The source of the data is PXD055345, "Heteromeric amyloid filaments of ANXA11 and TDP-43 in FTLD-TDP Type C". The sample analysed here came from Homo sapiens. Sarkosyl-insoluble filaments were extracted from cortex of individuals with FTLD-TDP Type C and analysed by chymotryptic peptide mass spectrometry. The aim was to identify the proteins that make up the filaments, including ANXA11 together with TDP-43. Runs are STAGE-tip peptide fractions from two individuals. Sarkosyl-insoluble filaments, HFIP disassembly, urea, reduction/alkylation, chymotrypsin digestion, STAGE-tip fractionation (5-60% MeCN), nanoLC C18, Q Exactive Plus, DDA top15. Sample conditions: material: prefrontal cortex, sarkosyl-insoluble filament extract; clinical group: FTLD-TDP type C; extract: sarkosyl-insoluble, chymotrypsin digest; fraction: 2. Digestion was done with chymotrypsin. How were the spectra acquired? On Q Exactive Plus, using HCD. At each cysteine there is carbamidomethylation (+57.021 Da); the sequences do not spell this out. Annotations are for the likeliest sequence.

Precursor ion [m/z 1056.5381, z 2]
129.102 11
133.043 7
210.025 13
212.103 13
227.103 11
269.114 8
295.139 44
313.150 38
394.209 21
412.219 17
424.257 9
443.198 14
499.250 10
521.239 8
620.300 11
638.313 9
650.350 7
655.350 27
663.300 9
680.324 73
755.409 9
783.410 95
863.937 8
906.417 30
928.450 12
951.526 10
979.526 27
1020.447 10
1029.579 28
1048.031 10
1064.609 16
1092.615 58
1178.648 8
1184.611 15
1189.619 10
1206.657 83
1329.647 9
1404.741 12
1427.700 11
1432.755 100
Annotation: {"269.11": "y2", "680.32": "y6", "906.42": "y8", "443.20": "b4", "655.35": "b6", "783.41": "b7", "979.53": "b9", "1092.62": "b10", "1206.66": "b11", "1432.76": "b13", "663.30": "y6-NH3", "1189.62": "b11-NH3", "863.94": "b16-H2O++", "755.41": "a7", "1048.03": "parent-NH3++", "212.10": "internal NP", "227.10": "internal PE", "295.14": "internal PNT-H2O", "313.15": "internal PNT", "412.22": "internal PNTV", "424.26": "internal VQPV", "499.25": "internal PNTVS", "638.31": "internal PEPNTV", "650.35": "internal PVLNPE"}
Possible identities: {"RNGDIVQPVLNPEPNTVSY": 0.90}
Modifications: none; Calculated mass: 2111.0647 Da; Error: -1.5 ppm; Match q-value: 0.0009